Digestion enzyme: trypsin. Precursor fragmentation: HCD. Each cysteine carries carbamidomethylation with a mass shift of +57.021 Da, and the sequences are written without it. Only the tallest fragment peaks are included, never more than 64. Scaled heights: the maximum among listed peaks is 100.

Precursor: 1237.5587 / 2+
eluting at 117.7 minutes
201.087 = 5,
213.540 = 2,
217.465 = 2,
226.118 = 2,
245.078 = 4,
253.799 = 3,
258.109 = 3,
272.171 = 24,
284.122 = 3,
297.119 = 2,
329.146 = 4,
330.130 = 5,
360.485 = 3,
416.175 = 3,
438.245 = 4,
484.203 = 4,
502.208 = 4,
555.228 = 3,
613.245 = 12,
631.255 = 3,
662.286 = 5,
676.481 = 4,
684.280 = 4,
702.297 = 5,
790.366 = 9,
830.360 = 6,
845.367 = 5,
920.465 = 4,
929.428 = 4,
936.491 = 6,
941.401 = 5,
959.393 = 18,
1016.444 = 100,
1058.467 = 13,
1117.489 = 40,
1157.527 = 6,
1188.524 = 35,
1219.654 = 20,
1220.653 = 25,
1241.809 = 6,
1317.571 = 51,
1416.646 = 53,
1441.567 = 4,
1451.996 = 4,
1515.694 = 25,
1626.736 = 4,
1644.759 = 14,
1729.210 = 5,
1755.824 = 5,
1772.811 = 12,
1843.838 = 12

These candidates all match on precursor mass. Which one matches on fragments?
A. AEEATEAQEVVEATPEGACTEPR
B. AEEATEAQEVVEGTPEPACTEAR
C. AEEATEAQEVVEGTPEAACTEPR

AEEATEAQEVVEATPEGACTEPR, option A.

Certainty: secure, 99%
Fragment assignments: b2 (201.087) | QE internal (258.109) | y2 (272.171) | PEG internal (284.122) | EAQ internal (329.146) | b3 (330.130) | b5-H2O (484.203) | b5 (502.208) | b6-H2O (613.245) | b6 (631.255) | y5 (662.286) | b7-H2O (684.280) | b7 (702.297) | y7 (790.366) | b8 (830.360) | b9-H2O (941.401) | b9 (959.393) | y9 (1016.444) | b10 (1058.467) | y10 (1117.489) | b11 (1157.527) | y11 (1188.524) | y12 (1317.571) | y13 (1416.646) | y14 (1515.694) | y15-H2O (1626.736) | y15 (1644.759) | y16 (1772.811) | y17 (1843.838)